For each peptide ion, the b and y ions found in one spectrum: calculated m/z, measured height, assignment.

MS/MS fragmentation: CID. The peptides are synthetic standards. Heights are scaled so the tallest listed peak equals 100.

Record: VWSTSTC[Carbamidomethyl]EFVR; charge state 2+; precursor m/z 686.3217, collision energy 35
1197.525=8% b10
1098.456=3% b9
1086.488=100% y9
999.456=21% y8
951.388=3% b8
898.409=24% y7
822.345=2% b7
811.377=22% y6
710.329=16% y5
662.314=3% b6
636.788=15% y10^2
561.267=3% b5
550.298=5% y4
543.748=4% y9^2
474.235=2% b4
421.256=6% y3
406.192=6% y6^2
373.187=6% b3
355.668=2% y5^2
286.155=31% b2
274.187=5% y2

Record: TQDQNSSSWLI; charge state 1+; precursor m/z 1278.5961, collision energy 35
1147.501=100% b10
1049.490=13% y9
1034.417=46% b9
934.463=11% y8
848.338=15% b8
806.404=6% y7
761.306=6% b7
692.361=1% y6
674.274=10% b6
587.242=11% b5
473.199=2% b4

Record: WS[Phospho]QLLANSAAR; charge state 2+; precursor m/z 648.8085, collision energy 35
1122.498=2% b10
1110.530=3% y10
1051.461=2% b9
980.424=1% b8
943.532=9% y9
893.392=4% b7
815.473=23% y8
779.349=5% b6
708.312=7% b5
702.389=51% y7
595.228=15% b4
589.305=100% y6
555.769=10% y10^2
518.268=38% y5
482.144=4% b3
472.270=3% y9^2
408.240=1% y8^2
404.225=20% y4
354.085=5% b2
351.698=1% y7^2
317.193=5% y3
246.156=5% y2

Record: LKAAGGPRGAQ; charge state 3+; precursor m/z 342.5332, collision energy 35
528.289=3% y5
498.303=7% b6
456.754=10% y10^2
441.282=52% b5
440.262=100% b10^2
431.236=4% y4
404.743=5% b9^2
392.707=6% y9^2
384.261=6% b4
376.232=7% b8^2
357.188=1% y8^2
321.670=7% y7^2
313.223=6% b3
298.182=2% b7^2
293.159=3% y6^2
275.135=2% y3
264.648=14% y5^2
249.655=12% b6^2
242.186=4% b2
147.076=9% y1

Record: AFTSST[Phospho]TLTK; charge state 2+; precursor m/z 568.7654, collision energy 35
990.418=6% b9
918.418=100% y8
889.370=9% b8
817.370=43% y7
776.286=1% b7
730.338=20% y6
675.239=4% b6
643.306=11% y5
533.247=14% y9^2
494.225=5% b5
462.292=12% y4
459.713=52% y8^2
409.189=2% y7^2
407.193=5% b4
365.673=2% y6^2
361.245=8% y3
320.160=24% b3
248.160=15% y2
219.113=38% b2

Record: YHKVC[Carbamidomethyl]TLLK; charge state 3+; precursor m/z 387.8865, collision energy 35
902.455=3% b7
861.523=1% y7
789.371=1% b6
733.428=10% y6
688.324=2% b5
634.359=5% y5
528.293=3% b4
508.273=39% b8^2
499.794=100% y8^2
474.329=7% y4
451.731=15% b7^2
431.265=67% y7^2
429.224=7% b3
395.189=1% b6^2
373.281=6% y3
367.217=3% y6^2
344.665=2% b5^2
317.683=5% y5^2
301.130=27% b2
264.650=3% b4^2
260.197=4% y2
215.116=2% b3^2
187.144=2% y3^2
147.113=13% y1
130.602=11% y2^2

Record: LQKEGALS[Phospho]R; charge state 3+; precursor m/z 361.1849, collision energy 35
627.346=3% b6
583.260=3% y5
499.287=6% b4
484.732=44% y8^2
455.201=15% y3
454.218=3% b8^2
420.702=100% y7^2
370.245=6% b3
356.655=3% y6^2
342.117=12% y2
314.177=18% b6^2
292.134=3% y5^2
278.658=6% b5^2
263.623=6% y4^2
250.147=6% b4^2
242.150=53% b2
228.104=9% y3^2
185.626=6% b3^2
175.119=9% y1

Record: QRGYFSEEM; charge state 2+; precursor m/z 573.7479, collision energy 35
997.437=32% b8
868.395=47% b7
862.329=4% y7
739.352=13% b6
652.320=33% b5
642.244=11% y5
509.719=4% y8^2
505.252=16% b4
499.222=100% b8^2
495.176=19% y4
434.701=8% b7^2
408.144=8% y3
342.188=1% b3
285.167=4% b2
279.101=16% y2
253.130=3% b4^2

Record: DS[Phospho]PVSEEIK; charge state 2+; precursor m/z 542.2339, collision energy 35
937.355=7% b8
824.271=11% b7
801.435=95% y7
704.383=17% y6
695.228=2% b6
605.314=100% y5
566.186=1% b5
518.282=27% y4
484.720=72% y8^2
479.154=36% b4
401.221=54% y7^2
389.239=12% y3
380.085=1% b3
352.695=12% y6^2
283.033=44% b2
260.197=42% y2

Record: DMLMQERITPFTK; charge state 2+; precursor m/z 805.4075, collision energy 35
1463.702=13% b12
1363.740=12% y11
1362.654=19% b11
1250.656=8% y10
1119.616=55% y9
1118.533=100% b9
1017.486=13% b8
991.557=10% y8
904.402=9% b7
862.515=12% y7
748.300=68% b6
732.355=4% b12^2
706.413=3% y6
682.374=12% y11^2
681.831=2% b11^2
625.832=8% y10^2
619.258=2% b5
608.297=2% b10^2
593.329=11% y5
560.311=2% y9^2
559.770=2% b9^2
509.246=1% b8^2
492.282=60% y4
491.199=2% b4
452.704=1% b7^2
395.229=4% y3
360.159=7% b3
248.160=6% y2
247.075=4% b2